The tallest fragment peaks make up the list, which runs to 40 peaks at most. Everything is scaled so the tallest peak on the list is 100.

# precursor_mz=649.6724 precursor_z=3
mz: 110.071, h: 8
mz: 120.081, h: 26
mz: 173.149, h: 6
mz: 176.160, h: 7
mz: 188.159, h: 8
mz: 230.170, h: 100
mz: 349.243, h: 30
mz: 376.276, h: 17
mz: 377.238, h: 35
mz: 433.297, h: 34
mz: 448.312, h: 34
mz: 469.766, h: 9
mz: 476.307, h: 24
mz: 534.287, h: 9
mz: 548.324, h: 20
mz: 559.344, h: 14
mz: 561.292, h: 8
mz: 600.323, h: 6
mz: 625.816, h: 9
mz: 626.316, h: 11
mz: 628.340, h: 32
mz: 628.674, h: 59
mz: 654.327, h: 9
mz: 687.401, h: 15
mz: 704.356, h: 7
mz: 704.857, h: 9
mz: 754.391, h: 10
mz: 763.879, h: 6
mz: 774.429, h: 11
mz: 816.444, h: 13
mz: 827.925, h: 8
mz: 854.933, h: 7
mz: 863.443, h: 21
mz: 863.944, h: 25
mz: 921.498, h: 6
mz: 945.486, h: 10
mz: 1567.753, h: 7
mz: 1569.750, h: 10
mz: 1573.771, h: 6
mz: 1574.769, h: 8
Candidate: [+229.1629]-FVM[+15.9949]QEEFSRDGK[+229.1629] - high, 99%
Mods: a TMT 6/10/11-plex tag on the N-terminus, oxidation on M3 and a TMT 6/10/11-plex tag on K12
Chemical formula: C80[13C]8H137N19[15N]2O26S
Precursor mass error: -1.0 ppm
Explained intensity: 73%
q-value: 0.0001
Protein match: Protein disulfide-isomerase A3 (Pdia3, P27773)
Protein positions: 336-347
Neutral mass: 1945.995 Da
Order not shown by the fragments: M3-E5, F7-R9
Assignments:
mz: 110.071, h: 8, ann: n/a
mz: 120.081, h: 26, ann: Imm-F
mz: 173.149, h: 6, ann: n/a
mz: 176.160, h: 7, ann: n/a
mz: 188.159, h: 8, ann: n/a
mz: 230.170, h: 100, ann: tag ion
mz: 349.243, h: 30, ann: a1
mz: 376.276, h: 17, ann: y1
mz: 377.238, h: 35, ann: b1
mz: 433.297, h: 34, ann: y2
mz: 448.312, h: 34, ann: a2
mz: 469.766, h: 9, ann: y6^2
mz: 476.307, h: 24, ann: b2
mz: 534.287, h: 9, ann: y7^2
mz: 548.324, h: 20, ann: y3
mz: 559.344, h: 14, ann: b3-CH4SO
mz: 561.292, h: 8, ann: n/a
mz: 600.323, h: 6, ann: n/a
mz: 625.816, h: 9, ann: n/a
mz: 626.316, h: 11, ann: n/a
mz: 628.340, h: 32, ann: prec-CH4SO^3
mz: 628.674, h: 59, ann: prec-CH4SO^3 isotope
mz: 654.327, h: 9, ann: y9-NH3^2
mz: 687.401, h: 15, ann: y4-NH3
mz: 704.356, h: 7, ann: n/a
mz: 704.857, h: 9, ann: n/a
mz: 754.391, h: 10, ann: n/a
mz: 763.879, h: 6, ann: n/a
mz: 774.429, h: 11, ann: y5-NH3
mz: 816.444, h: 13, ann: b5-CH4SO
mz: 827.925, h: 8, ann: n/a
mz: 854.933, h: 7, ann: n/a
mz: 863.443, h: 21, ann: n/a
mz: 863.944, h: 25, ann: n/a
mz: 921.498, h: 6, ann: y6-NH3
mz: 945.486, h: 10, ann: b6-CH4SO
mz: 1567.753, h: 7, ann: n/a
mz: 1569.750, h: 10, ann: n/a
mz: 1573.771, h: 6, ann: n/a
mz: 1574.769, h: 8, ann: n/a

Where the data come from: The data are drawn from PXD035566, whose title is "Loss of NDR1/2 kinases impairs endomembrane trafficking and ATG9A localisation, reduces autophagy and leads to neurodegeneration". Sample from Mus musculus. The study asks how loss of the kinases NDR1 and NDR2 in neurons affects brain proteostasis, endocytosis and autophagy. Hippocampi from five neuron-specific Ndr1/2 double knockout mice and five control littermates at postnatal day 20 were TMT 10-plex labelled and analysed for total proteome and phosphoproteome. Only two runs are deposited: one high-pH fraction of the total proteome acquired with two fragmentation methods. Experimental condition: strain: C57BL/6J background; material: hippocampus; time: postnatal day 20; extract: total proteome (phospho-enrichment flow-through), high-pH reversed-phase fraction; tmt mix: 5 control and 5 Ndr1/2 double knockout hippocampi; fraction: high-pH fraction 4. The protease used was trypsin. Mass spectrometer Orbitrap Eclipse, fragmentation HCD.